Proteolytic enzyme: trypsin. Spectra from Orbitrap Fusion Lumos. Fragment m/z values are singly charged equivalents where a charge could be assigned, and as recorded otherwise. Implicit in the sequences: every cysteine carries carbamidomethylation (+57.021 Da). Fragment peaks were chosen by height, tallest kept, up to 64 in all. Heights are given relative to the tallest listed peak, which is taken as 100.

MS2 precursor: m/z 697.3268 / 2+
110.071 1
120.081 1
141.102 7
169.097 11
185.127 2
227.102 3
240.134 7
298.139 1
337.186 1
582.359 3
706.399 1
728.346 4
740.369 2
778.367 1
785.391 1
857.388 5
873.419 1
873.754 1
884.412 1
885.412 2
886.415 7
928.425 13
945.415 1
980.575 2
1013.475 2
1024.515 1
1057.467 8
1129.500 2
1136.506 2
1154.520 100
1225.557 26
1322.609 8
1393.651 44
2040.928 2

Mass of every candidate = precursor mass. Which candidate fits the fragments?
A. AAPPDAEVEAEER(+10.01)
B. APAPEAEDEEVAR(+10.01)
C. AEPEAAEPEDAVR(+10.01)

B, namely APAPEAEDEEVAR(+10.01). Totals of matched b and y ions: 6 for A, 11 for B and 3 for C.

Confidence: very high
Peak assignments:
- y(10), 1154.52
- precursor, 1393.65
- y(11), 1225.56
- y(8), 928.43
- b(2), 169.10
- y(12), 1322.61
- y(9), 1057.47
- b(3), 240.13
- a(2), 141.10
- y(7), 857.39
- y(6), 728.35
- int. PE, 227.10
- y(10)-18, 1136.51
- y(1), 185.13
- int. APE, 298.14
- b(4), 337.19